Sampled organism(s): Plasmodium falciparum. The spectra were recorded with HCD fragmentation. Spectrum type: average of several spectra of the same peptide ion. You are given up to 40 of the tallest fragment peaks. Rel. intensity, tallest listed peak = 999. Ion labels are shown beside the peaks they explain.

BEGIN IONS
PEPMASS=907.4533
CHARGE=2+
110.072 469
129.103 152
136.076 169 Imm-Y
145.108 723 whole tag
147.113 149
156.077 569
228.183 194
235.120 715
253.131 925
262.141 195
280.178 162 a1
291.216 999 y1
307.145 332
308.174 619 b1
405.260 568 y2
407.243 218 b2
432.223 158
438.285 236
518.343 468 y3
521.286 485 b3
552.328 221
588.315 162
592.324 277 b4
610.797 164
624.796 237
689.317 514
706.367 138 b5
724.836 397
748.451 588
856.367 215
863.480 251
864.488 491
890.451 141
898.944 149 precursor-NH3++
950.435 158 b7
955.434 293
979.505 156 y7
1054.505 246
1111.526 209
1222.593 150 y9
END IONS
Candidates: {"[+144.1021]-YVNANEDSC[+57.0215]VLNK[+144.1021]": 0.99}
Calculated mass: 1812.8920 Da; Matched intensity: 40%